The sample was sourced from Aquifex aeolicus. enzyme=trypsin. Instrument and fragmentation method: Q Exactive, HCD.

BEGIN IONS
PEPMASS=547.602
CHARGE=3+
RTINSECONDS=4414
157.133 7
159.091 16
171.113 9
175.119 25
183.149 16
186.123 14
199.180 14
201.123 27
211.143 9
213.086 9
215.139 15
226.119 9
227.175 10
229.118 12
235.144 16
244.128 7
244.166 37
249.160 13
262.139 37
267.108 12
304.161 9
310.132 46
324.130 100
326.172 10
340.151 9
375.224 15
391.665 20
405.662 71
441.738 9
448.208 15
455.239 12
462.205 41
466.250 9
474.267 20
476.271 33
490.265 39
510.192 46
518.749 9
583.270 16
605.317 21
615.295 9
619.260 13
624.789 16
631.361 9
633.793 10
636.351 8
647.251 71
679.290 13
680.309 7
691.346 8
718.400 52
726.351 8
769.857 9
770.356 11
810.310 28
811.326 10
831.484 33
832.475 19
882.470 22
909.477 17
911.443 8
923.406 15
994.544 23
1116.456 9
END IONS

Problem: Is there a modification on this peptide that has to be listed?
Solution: None.

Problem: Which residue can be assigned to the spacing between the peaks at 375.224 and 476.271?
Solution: Gap: 101.047 | Match: threonine (T) | Residue mass: 101.048

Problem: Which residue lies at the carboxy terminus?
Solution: Lysine (K)

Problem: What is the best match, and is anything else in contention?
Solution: HENEHYIIETLDK
ID confidence: 99%

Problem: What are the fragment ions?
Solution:
m/z 199.180: II-CO internal
m/z 201.123: LD-CO internal
m/z 215.139: TL internal
m/z 227.175: II internal
m/z 229.118: LD internal
m/z 244.128: y2-H2O
m/z 262.139: y2
m/z 267.108: b2
m/z 324.130: b5(2+)
m/z 375.224: y3
m/z 405.662: b6(2+)
m/z 462.205: b7(2+)
m/z 476.271: y4
m/z 510.192: b4
m/z 518.749: b8(2+)
m/z 583.270: b9(2+)
m/z 605.317: y5
m/z 619.260: a5
m/z 624.789: b10-H2O(2+)
m/z 633.793: b10(2+)
m/z 647.251: b5
m/z 718.400: y6
m/z 810.310: b6
m/z 831.484: y7
m/z 923.406: b7
m/z 994.544: y8

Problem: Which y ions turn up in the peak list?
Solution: y2, y3, y4, y5, y6, y7 and y8.

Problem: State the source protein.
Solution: Metallophosphoesterase TT1561-like domain-containing protein (aq_1956, O67769), residues 68 to 80.